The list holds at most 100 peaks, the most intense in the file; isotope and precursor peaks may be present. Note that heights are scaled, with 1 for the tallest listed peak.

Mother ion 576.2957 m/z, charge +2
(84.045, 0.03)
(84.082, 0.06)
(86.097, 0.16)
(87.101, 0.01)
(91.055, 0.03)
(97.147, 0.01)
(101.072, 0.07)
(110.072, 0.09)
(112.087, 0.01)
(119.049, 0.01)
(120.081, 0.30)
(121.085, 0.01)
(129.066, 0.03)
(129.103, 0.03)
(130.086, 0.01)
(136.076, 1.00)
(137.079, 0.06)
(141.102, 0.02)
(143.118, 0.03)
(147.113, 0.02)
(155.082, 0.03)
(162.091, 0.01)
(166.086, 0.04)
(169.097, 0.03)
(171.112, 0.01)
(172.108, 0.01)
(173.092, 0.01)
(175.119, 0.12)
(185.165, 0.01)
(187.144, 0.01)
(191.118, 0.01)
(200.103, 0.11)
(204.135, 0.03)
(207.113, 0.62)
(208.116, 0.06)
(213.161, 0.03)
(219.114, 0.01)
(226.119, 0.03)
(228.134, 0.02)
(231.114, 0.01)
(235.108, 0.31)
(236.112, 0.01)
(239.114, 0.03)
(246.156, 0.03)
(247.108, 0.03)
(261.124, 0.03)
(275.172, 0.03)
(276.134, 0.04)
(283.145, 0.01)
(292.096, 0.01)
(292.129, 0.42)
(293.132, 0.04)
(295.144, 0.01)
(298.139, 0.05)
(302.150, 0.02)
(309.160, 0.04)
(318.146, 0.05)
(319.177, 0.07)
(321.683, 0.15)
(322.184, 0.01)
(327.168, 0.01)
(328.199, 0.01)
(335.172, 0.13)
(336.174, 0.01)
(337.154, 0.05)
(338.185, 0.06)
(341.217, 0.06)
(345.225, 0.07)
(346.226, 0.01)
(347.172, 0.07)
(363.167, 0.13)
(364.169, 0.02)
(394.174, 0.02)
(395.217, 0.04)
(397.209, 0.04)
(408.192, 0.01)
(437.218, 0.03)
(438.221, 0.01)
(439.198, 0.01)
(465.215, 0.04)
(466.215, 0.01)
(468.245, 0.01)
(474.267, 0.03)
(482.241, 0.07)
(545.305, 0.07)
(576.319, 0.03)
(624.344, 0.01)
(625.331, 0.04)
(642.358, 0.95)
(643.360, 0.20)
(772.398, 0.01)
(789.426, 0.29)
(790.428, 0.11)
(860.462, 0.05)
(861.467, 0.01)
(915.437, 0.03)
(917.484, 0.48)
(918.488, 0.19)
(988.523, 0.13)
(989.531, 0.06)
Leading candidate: YAGAFPAEVAR (0.99)
Modified residues: none
Molecular formula: C53H78N14O15
Matched intensity: 82%
Bonds covered: 10 of 10
Measured neutral mass: 1150.577 Da
Order taken from the database: none
Ion assignments:
imm E-H2O 84.045
AG-CO internal 101.072
imm R-NH3 112.087
imm F 120.081
imm F 13C 121.085
AG internal 129.066
imm Y 136.076
imm Y 13C 137.079
PA-CO internal 141.102
VA-CO internal 143.118
PA internal 169.097
VA internal 171.112
y1 175.119
AF-CO internal 191.118
AGA internal 200.103
a2 207.113
a2 13C 208.116
AF internal 219.114
b2 235.108
b2 13C 236.112
y2 246.156
GAF internal 276.134
b3 292.129
b3 13C 293.132
PAE internal 298.139
y6++ 321.683
y6++ 13C 322.184
y3-NH3 328.199
a4 335.172
a4 13C 336.174
y3 345.225
y3 13C 346.226
AGAF internal 347.172
b4 363.167
b4 13C 364.169
y7++ 395.217
PAEV internal 397.209
PAEVA internal 468.245
y4 474.267
y5 545.305
y6-H2O 624.344
y6-NH3 625.331
y6 642.358
y6 13C 643.360
y7-NH3 772.398
y7 789.426
y7 13C 790.428
y8 860.462
y8 13C 861.467
y9 917.484
y9 13C 918.488
y10 988.523
y10 13C 989.531

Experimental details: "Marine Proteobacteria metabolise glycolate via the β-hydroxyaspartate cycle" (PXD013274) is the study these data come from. Sample source (organism): Paracoccus denitrificans PD1222. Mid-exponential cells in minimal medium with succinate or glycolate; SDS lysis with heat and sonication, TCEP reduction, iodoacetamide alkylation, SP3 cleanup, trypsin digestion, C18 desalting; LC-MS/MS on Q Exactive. The sample: strain: PD1222; material: cells; time: mid-exponential phase; extract: SDS lysate, tryptic peptides (SP3). Peptides were produced with trypsin as the protease. Instrument: Q Exactive.